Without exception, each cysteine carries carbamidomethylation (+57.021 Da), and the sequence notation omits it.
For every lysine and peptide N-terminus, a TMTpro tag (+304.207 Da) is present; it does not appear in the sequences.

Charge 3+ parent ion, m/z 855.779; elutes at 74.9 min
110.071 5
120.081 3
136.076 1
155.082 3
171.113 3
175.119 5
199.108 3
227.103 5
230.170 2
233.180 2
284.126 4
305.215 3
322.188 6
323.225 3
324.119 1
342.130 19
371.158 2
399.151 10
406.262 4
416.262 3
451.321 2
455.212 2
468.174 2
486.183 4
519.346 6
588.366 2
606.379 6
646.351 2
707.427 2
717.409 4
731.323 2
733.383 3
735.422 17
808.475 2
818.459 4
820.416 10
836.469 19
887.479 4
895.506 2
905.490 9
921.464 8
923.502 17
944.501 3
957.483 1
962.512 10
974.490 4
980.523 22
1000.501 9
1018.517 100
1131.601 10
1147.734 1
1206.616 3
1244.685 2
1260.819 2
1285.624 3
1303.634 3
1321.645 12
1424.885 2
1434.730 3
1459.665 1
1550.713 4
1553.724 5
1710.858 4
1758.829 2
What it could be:
  TLSETSGPEDLIPTSSTEQLR, confident
Molecular formula: C102[13C]7H182N26[15N]2O42
Intensity explained: 84%
From protein: Dual E2 ubiquitin-conjugating enzyme/E3 ubiquitin-protein ligase BIRC6 (Birc6, A0A0G2JZ53)
Position in protein: 2085-2105
Protein's organism: Rattus norvegicus
Order not shown by the fragments: P8-E9, T17-E18, Q19-L20
Explained peaks:
mz,ion
155.082,internal GP
171.113,internal PT-CO
175.119,y1
199.108,internal PT
227.103,internal PE
284.126,internal GPE
305.215,intact tag
324.119,internal PED-H2O
342.130,internal PED
371.158,internal SGPE
399.151,internal GPED
406.262,b1
416.262,y3
455.212,internal PEDL
519.346,b2
588.366,b3-H2O
606.379,b3
646.351,y5
707.427,a4
717.409,b4-H2O
733.383,y6
735.422,b4
808.475,a5
818.459,b5-H2O
820.416,y7
836.469,b5
895.506,a6
905.490,b6-H2O
921.464,y8
923.502,b6
962.512,b7-H2O
980.523,b7
1000.501,y9-H2O
1018.517,y9
1131.601,y10
1206.616,b9
1244.685,y11
1303.634,b10-H2O
1321.645,b10
1434.730,b11

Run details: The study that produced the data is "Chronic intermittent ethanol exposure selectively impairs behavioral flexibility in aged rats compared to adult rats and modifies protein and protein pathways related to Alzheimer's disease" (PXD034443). Biological source: Rattus norvegicus. Conditions of this sample: material: hippocampus; time: aged (70 weeks old at start); tmt mix: ethanol gavage and water gavage rats; fraction: 15. The peptides result from digestion with trypsin. For these measurements the instrument was Q Exactive HF.